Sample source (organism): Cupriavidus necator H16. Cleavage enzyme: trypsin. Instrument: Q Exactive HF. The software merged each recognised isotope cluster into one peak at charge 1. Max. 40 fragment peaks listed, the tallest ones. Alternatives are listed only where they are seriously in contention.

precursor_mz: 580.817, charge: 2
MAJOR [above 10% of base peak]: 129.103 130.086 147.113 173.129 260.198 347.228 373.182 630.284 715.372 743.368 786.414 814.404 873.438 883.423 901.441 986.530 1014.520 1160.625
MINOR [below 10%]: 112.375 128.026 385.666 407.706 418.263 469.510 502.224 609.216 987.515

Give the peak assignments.
y1 +K 147.113 | y2 +L 260.198 | y3 +S 347.228 | y4 +A 418.263 | b3 +RTD 373.182 | b4 +E 502.224 | b5 +Q 630.284 | b6 +L 743.368 | b7 +A 814.404 | b7++ 407.706 | b8 +S 901.441 | b9 +L 1014.520 | y1-H2O 129.103 | y1-NH3 130.086 | b8-H2O 883.423 | a6 715.372 | a7 786.414 | a8 873.438 | a9 986.530 | precursor 1160.625

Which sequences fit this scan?
RTDEQLASLK
Assignment confidence: 99%

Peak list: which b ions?
b3, b4, b5, b6, b7, b8 and b9.

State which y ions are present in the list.
y1, y2, y3 and y4.

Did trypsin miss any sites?
Missed cleavage count: 1; located after R1.